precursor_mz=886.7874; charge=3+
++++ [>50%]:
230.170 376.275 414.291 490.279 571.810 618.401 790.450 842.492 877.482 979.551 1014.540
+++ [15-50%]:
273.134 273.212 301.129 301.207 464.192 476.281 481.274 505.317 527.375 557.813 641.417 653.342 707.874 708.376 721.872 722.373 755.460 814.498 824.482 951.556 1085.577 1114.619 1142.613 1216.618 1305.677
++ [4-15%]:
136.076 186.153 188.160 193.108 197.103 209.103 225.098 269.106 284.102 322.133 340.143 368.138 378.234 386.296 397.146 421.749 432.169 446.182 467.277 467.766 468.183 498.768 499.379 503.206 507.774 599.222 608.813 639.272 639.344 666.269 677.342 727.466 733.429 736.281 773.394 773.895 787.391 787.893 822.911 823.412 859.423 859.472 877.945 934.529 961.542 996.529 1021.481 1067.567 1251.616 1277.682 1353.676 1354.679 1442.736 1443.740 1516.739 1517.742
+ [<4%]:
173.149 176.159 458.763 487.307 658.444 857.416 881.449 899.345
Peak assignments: 376.28 (y1 +K(tmt)), 505.32 (y2 +E), 618.40 (y3 +L), 733.43 (y4 +D), 790.45 (y5 +G), 877.48 (y6 +S), 1014.54 (y7 +H), 507.77 (y7²⁺), 1085.58 (y8 +A), 1216.62 (y9 +M), 608.81 (y9²⁺), 1353.68 (y10 +H), 677.34 (y10²⁺), 1516.74 (y11 +Y), 301.21 (b1 +(tmt)-A), 414.29 (b2 +L), 527.38 (b3 +L), 641.42 (b4 +N), 755.46 (b5 +N), 842.49 (b6 +S), 979.55 (b7 +H), 490.28 (b7²⁺), 1142.61 (b8 +Y), 571.81 (b8²⁺), 1305.68 (b9 +Y), 653.34 (b9²⁺), 1442.74 (b10 +H), 721.87 (b10²⁺), 787.39 (b11²⁺ +M), 822.91 (b12²⁺ +A), 487.31 (y2-H2O), 859.47 (y6-H2O), 996.53 (y7-H2O), 498.77 (y7-H2O²⁺), 1067.57 (y8-H2O), 824.48 (b6-H2O), 961.54 (b7-H2O), 481.27 (b7-H2O²⁺), 273.21 (a1), 386.30 (a2), 499.38 (a3), 727.47 (a5), 814.50 (a6), 951.56 (a7), 1114.62 (a8), 1277.68 (a9), 197.10 (SH-CO internal), 209.10 (AH internal), 225.10 (SH internal), 269.11 (HM internal), 273.13 (HY-CO internal), 301.13 (HY internal), 340.14 (HMA internal), 397.15 (HSGD internal), 432.17 (YHM internal), 464.19 (HYY internal), 503.21 (YHMA internal), 136.08 (imm. Y), 230.17 (whole tag), 722.37 (b10²⁺ iso1), 787.89 (b11²⁺ iso1), 823.41 (b12²⁺ iso1), 1354.68 (y10 iso1), 1443.74 (b10 iso1), 1517.74 (y11 iso1)
Candidate: (tmt)-ALLNNSHYYHMAHSGDLEK(tmt)
Match confidence: very high, 99%
Chemical formula: C112[13C]8H182N30[15N]2O34S | Monoisotopic mass: 2657.3426 Da | Intensity explained: 84% | Backbone bonds with an ion: 18 of 18 | Protein: Dihydrolipoyl dehydrogenase (Dld, Q9VVL7) | Residues: 86-104 | Species: Drosophila melanogaster | Precursor neutral mass: 2657.340 Da | Order not fixed by the main ion series: none

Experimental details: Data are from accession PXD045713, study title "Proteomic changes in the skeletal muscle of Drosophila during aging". The analysed material came from Drosophila melanogaster. Conditions of this sample: run type: fraction series; strain: w1118; material: thorax (skeletal muscle), male; mixed conditions: age 1 week and 8 weeks; fraction: 2. The enzyme used for digestion was trypsin. Fragmentation by HCD; spectra measured on Orbitrap Fusion.